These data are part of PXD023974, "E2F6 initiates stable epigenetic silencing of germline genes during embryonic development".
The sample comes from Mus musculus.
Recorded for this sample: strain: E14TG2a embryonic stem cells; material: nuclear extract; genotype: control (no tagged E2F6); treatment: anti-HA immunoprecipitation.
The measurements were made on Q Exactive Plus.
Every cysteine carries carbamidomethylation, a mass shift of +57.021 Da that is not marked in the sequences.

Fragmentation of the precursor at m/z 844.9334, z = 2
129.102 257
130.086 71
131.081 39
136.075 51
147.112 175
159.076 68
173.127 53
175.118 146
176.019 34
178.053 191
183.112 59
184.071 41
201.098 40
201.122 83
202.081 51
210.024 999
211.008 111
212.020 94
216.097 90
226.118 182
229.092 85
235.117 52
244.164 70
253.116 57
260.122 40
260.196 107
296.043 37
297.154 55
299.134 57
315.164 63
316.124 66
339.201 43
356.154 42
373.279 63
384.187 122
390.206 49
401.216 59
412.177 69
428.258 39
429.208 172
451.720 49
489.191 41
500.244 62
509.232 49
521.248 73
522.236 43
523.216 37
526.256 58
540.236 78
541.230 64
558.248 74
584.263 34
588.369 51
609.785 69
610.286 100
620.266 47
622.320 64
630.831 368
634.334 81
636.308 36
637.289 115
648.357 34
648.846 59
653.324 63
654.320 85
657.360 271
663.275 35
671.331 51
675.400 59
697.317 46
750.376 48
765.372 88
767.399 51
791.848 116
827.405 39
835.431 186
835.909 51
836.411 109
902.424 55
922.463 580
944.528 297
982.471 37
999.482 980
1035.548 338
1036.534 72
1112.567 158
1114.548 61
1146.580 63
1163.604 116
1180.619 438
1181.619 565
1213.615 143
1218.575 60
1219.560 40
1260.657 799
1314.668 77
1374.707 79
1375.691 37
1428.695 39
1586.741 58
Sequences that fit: {"LSNNPQLSCSSQLLK": "99%"}
Modifications: only the fixed ones
Formula: C70H121N21O25S
Calculated monoisotopic mass: 1687.8563 Da
Error: -2.4 ppm
Explained intensity: 39%
Backbone bonds with an ion: 12 of 14
Organism: Mus musculus
Order taken from the database: L1-S2, S11-Q12
Assignments:
129.102: y1-H2O
130.086: y1-NH3
147.112: y1
173.127: a2
183.112: b2-H2O
201.122: b2
260.196: y2
297.154: b3-H2O
315.164: b3
316.124: int SNN
339.201: int PQL
373.279: y3
401.216: a4
412.177: b4-NH3
429.208: b4
509.232: b5-NH3
526.256: b5
588.369: y5
622.320: y11-NH3++
630.831: y11++
636.308: b6-H2O
637.289: b6-NH3
654.320: b6
675.400: y6
750.376: b7-NH3
767.399: b7
835.431: y7
836.411: parent-NH3++
922.463: y8
1035.548: y9
1036.534: y9 isotope
1146.580: y10-NH3
1163.604: y10
1260.657: y11
1374.707: y12
1375.691: y12 isotope